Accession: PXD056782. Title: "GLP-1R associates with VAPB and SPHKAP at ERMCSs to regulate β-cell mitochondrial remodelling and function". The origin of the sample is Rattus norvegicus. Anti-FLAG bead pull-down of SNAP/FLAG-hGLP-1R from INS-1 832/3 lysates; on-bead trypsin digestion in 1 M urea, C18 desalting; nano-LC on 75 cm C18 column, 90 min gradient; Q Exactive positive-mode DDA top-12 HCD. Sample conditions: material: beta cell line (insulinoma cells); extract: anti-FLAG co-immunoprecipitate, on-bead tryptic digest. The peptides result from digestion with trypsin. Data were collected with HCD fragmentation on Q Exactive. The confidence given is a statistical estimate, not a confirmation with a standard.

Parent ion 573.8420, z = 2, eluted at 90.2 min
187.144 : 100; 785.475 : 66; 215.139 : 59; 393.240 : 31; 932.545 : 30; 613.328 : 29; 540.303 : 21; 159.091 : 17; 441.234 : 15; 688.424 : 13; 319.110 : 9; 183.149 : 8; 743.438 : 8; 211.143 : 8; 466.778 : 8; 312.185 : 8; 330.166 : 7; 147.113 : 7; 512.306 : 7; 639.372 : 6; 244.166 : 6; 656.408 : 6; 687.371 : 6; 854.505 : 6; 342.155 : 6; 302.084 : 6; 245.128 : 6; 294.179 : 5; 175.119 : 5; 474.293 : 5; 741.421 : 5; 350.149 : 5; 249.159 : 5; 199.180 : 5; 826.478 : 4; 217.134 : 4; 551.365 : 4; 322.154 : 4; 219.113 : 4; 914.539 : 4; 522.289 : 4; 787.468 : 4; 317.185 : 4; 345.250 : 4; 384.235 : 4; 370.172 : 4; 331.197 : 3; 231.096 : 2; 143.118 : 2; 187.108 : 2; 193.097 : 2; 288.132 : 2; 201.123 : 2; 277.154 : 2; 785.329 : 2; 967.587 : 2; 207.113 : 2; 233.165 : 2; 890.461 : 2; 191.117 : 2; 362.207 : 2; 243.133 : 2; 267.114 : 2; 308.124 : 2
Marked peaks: y1 at 147.113 | internal-PL-28 at 183.149 | a2 at 187.144 | internal-PL at 211.143 | b2 at 215.139 | internal-FP-28 at 217.134 | internal-TE at 231.096 | internal-FP at 245.128 | internal-TEV at 330.166 | y3 at 345.250 | b3 at 362.207 | y7-18^2 at 384.235 | y7^2 at 393.240 | internal-PLTE at 441.234 | y8^2 at 466.778 | y4 at 474.293 | internal-PLTEV at 540.303 | internal-PLTEVV at 639.372 | y6 at 688.424 | y7 at 785.475 | y8-18 at 914.539 | y8 at 932.545
Sequence: TLFPLTEVVK
Estimated confidence: almost certain, 99%
Modified residues: none
Formula: C55H91N11O15
Calculated monoisotopic mass: 1145.6696 Da
Error: -0.1 ppm
From protein: X-ray repair cross complementing 5 (Xrcc5, A0ABK0LB79)
Position in protein: 679-688
Protein's organism: Rattus norvegicus
Observed mass: 1145.669 Da
Stretches of unproven order: T1-L2, L5-T6